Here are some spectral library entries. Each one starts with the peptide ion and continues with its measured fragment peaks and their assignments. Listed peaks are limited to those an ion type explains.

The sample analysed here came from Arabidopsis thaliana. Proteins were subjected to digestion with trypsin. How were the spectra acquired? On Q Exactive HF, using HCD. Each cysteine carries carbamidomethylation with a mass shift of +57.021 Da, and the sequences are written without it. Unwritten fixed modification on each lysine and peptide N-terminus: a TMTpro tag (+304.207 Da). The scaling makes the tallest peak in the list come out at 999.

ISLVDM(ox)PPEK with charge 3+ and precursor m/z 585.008
m/z=832.510; rel=206; annotation=b5
m/z=774.470; rel=139; annotation=y4
m/z=677.417; rel=246; annotation=y3
m/z=618.415; rel=253; annotation=b3
m/z=580.364; rel=160; annotation=y2
m/z=505.331; rel=206; annotation=b2
m/z=487.320; rel=110; annotation=b2-H2O
m/z=451.320; rel=999; annotation=y1
m/z=418.299; rel=439; annotation=b1
m/z=390.304; rel=124; annotation=a1
m/z=387.738; rel=167; annotation=y4^2
m/z=339.212; rel=184; annotation=y3^2
m/z=305.215; rel=438; annotation=cleaved tag
m/z=104.053; rel=172; annotation=imm. M
m/z=102.056; rel=250; annotation=imm. E
Reliability: 0.99

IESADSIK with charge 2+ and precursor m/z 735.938
m/z=1053.575; rel=195; annotation=y7
m/z=1020.556; rel=180; annotation=b7
m/z=1002.541; rel=90; annotation=b7-H2O
m/z=924.531; rel=173; annotation=y6
m/z=907.468; rel=313; annotation=b6
m/z=889.456; rel=80; annotation=b6-H2O
m/z=837.504; rel=92; annotation=y5
m/z=820.437; rel=530; annotation=b5
m/z=766.464; rel=133; annotation=y4
m/z=705.409; rel=133; annotation=b4
m/z=651.437; rel=548; annotation=y3
m/z=634.373; rel=203; annotation=b3
m/z=564.404; rel=176; annotation=y2
m/z=547.342; rel=355; annotation=b2
m/z=451.320; rel=999; annotation=y1
m/z=418.298; rel=578; annotation=b1
m/z=390.304; rel=361; annotation=a1
m/z=305.214; rel=542; annotation=cleaved tag
Reliability: 0.99

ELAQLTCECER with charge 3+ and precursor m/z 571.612
m/z=854.311; rel=217; annotation=y6
m/z=753.264; rel=201; annotation=y5
m/z=746.435; rel=222; annotation=b4
m/z=618.377; rel=331; annotation=b3
m/z=593.233; rel=95; annotation=y4
m/z=547.340; rel=377; annotation=b2
m/z=464.192; rel=85; annotation=y3
m/z=434.257; rel=343; annotation=b1
m/z=305.214; rel=132; annotation=cleaved tag
m/z=175.119; rel=999; annotation=y1
m/z=158.092; rel=198; annotation=y1-NH3
m/z=112.087; rel=94; annotation=imm. R-NH3
m/z=101.071; rel=130; annotation=imm. Q
Reliability: 0.99